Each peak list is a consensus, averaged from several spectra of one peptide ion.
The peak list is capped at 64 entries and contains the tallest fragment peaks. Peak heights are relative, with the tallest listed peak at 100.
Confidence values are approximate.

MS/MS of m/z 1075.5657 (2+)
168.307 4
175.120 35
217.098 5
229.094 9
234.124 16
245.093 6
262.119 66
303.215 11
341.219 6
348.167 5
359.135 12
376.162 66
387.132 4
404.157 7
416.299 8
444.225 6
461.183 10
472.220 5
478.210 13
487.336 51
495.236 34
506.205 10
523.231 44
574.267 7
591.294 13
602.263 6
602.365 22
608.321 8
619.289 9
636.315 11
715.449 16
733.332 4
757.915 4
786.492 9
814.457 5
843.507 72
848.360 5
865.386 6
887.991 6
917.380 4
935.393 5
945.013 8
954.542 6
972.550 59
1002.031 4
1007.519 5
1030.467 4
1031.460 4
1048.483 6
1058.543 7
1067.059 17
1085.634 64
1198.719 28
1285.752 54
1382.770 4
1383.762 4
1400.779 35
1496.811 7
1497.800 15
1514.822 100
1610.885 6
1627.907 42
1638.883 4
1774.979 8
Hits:
  FNNFINDSLLEGAIDALKR | 0.99
Elemental formula: C96H152N26O30
Monoisotopic mass: 2149.1168 Da
Explained intensity: 90%
Protein: 6,7-dimethyl-8-ribityllumazine synthase (ribE, P61714)
Residues: 22-40
Protein's organism: Escherichia coli
Residues whose order the peaks leave open: none
Peaks accounted for: 175.120: y1 | 229.094: internal NN | 234.124: a2 | 245.093: b2-NH3 | 262.119: b2 | 303.215: y2 | 348.167: a3 | 359.135: b3-NH3 | 376.162: b3 | 416.299: y3 | 487.336: y4 | 495.236: a4 | 506.205: b4-NH3 | 523.231: b4 | 602.365: y5 | 608.321: a5 | 619.289: b5-NH3 | 636.315: b5 | 715.449: y6 | 733.332: b6-NH3 | 757.915: y14^2+ | 786.492: y7 | 814.457: y15^2+ | 843.507: y8 | 848.360: b7-NH3 | 865.386: b7 | 887.991: y16^2+ | 935.393: b8-NH3 | 945.013: y17^2+ | 954.542: y9-H2O | 972.550: y9 | 1002.031: y18^2+ | 1048.483: b9-NH3 | 1067.059: precursor-NH3^2+ | 1085.634: y10 | 1198.719: y11 | 1285.752: y12 | 1382.770: y13-H2O | 1383.762: y13-NH3 | 1400.779: y13 | 1496.811: y14-H2O | 1497.800: y14-NH3 | 1514.822: y14 | 1610.885: y15-NH3 | 1627.907: y15 | 1774.979: y16

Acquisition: The sample originates from Escherichia coli. Which fragmentation method? HCD.